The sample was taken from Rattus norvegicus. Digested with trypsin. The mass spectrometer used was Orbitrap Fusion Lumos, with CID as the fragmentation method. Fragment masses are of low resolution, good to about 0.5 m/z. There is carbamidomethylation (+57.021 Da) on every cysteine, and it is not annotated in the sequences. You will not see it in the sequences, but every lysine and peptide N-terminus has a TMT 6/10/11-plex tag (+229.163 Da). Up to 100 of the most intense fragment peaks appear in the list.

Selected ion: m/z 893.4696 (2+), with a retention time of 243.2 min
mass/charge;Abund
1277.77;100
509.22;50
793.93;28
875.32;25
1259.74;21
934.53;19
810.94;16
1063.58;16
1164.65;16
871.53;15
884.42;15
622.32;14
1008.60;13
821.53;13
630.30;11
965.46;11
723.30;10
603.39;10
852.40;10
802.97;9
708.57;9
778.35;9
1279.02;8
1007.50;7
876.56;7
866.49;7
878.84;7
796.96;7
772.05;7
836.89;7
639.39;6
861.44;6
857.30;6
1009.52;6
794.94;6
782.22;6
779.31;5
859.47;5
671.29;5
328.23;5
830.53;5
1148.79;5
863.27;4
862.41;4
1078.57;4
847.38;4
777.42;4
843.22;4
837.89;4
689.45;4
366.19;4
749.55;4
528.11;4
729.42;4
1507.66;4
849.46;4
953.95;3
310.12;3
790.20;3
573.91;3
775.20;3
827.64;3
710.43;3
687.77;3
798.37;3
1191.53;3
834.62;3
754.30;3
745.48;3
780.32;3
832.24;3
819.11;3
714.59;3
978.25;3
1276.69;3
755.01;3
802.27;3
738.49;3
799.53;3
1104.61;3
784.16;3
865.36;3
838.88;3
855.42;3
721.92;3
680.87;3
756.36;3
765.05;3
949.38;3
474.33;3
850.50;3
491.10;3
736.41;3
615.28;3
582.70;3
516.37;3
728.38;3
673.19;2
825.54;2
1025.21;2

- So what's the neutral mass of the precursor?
  First m/z − 1.00728, then × 2: 1784.925 Da.

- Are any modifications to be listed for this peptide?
  Modifications to report: none.

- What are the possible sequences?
  DSYLILETLPTEY
Estimated probability: 99%

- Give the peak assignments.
  y4 (509.22); y5 (622.32); b4 (708.57); y6 (723.30); b5 (821.53); y7 (852.40); prec-H2O^2 (884.42); b6 (934.53); y8 (965.46); b7 (1063.58); y9 (1078.57); b8 (1164.65); b9-H2O (1259.74); b9 (1277.77)

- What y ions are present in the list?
  y4, y5, y6, y7, y8 and y9.

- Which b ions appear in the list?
  b4, b5, b6, b7, b8 and b9.

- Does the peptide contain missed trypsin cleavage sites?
  None were missed.